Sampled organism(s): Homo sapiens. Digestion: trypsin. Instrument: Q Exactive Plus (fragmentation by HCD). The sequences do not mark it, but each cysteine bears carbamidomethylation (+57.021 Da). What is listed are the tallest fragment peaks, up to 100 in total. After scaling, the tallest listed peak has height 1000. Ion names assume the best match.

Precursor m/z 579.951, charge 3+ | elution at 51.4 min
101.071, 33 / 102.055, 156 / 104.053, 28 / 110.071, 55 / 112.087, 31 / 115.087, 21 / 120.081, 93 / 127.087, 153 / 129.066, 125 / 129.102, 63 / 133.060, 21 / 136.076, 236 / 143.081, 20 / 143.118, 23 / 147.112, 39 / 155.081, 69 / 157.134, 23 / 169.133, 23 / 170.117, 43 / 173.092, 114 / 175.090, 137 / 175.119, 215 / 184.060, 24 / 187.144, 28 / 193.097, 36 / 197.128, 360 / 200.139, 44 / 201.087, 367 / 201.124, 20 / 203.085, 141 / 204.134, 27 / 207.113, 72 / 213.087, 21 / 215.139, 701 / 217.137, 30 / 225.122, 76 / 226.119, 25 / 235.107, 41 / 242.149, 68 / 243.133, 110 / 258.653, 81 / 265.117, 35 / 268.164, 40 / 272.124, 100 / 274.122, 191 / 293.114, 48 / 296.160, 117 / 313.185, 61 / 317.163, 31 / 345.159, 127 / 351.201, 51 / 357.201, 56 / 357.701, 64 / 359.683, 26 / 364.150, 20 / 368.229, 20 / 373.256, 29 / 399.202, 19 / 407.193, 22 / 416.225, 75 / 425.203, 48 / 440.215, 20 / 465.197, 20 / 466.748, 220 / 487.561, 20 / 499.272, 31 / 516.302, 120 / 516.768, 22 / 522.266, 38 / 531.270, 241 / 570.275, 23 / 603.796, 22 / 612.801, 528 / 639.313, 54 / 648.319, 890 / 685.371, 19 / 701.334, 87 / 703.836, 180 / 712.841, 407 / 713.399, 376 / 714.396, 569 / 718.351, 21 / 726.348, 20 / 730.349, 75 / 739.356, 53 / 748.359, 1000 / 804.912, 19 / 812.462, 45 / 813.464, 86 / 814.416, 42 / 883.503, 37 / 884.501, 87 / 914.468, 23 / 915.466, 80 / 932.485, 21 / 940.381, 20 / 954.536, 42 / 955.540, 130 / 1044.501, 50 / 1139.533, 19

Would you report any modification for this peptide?
No.

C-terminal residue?
R = arginine.

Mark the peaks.
175.119  y1
516.302  y4
258.653  y4^2
718.351  y6
359.683  y6^2
416.225  y7^2
932.485  y8
466.748  y8^2
531.270  y9^2
612.801  y10^2
648.319  y11^2
712.841  y12^2
748.359  y13^2
243.133  b2
499.272  y4-NH3
701.334  y6-NH3
814.416  y7-NH3
915.466  y8-NH3
1044.501  y9-NH3
522.266  y9-H2O^2
603.796  y10-H2O^2
639.313  y11-H2O^2
703.836  y12-H2O^2
739.356  y13-H2O^2
225.122  b2-H2O
296.160  b3-H2O
425.203  b4-H2O
102.055  a1
215.139  a2
173.092  int(AE-CO)
201.087  int(AE)
201.124  int(LS)
207.113  int(AY-CO)
235.107  int(AY)
265.117  int(YE-CO)
272.124  int(AEA)
293.114  int(YE)
364.150  int(EAY)
465.197  int(AYET)
112.087  immonium R-NH3
136.076  immonium Y

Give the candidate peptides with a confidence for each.
EIAEAYETLSDANRR (confidence 99%)
Looks chimeric with: AMAAVPQDVVR, charge 2, m/z 578.81; its peaks: b2 203.085, b3 274.122, b4 345.159, y3 373.256, y7 812.462, y8 883.503, y9 954.536